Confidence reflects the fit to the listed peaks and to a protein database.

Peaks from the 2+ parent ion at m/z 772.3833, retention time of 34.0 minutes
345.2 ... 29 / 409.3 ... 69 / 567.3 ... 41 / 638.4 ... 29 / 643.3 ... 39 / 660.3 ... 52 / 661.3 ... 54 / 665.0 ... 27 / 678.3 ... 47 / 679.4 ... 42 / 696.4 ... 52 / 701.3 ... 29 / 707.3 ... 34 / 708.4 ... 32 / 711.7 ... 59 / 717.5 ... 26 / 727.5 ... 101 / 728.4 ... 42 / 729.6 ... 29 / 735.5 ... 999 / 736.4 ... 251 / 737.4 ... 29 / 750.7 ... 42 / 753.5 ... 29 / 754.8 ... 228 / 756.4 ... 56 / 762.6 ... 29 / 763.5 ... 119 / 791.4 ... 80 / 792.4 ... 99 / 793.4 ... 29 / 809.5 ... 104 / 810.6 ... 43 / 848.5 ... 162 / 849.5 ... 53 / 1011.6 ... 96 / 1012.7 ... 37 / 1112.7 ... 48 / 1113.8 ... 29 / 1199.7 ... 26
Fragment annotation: 345.2: b(3) | 409.3: y(3) | 567.3: y(5) | 638.4: y(6) | 665.0: y(12)^2 | 678.3: b(6)-H2O | 696.4: b(6) | 717.5: y(7)-H2O | 735.5: y(7) | 736.4: y(7) M+1 | 763.5: prec-H2O^2 | 791.4: b(7)-H2O | 792.4: b(7)-NH3 | 793.4: b(7)-NH3 M+1 | 809.5: b(7) | 810.6: b(7) M+1 | 848.5: y(8) | 849.5: y(8) M+1 | 1011.6: y(9) | 1012.7: y(9) M+1 | 1112.7: y(10) | 1113.8: y(10) M+1 | 1199.7: y(11)
Rank 1: TNESTYIPAGTPHR
Estimated confidence: 0.99
Alternative assignments: none
Formula: C66H102N20O23; Monoisotopic mass: 1542.7427 Da; Precursor error: +6.1 ppm; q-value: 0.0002; Measured neutral mass: 1542.752 Da; Order not shown by the fragments: T1-N2, G10-T11, P12-R14

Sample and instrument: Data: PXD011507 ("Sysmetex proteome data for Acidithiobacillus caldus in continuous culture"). Biological source: Acidithiobacillus caldus. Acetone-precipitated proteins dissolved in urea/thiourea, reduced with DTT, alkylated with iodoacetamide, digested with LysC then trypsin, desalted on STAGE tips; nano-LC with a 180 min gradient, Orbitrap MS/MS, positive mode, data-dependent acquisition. Experimental condition: strain: DSM 8584; genome: GCF_000175575.2; setting: axenic continuous culture, 38 °C; medium: Mackintosh basal salt medium with 5 mM potassium tetrathionate, pH 2.0. Protein cleavage by trypsin. MS/MS on LTQ Orbitrap Elite, fragmentation by CID. Fragment m/z values are accurate only to about 0.5.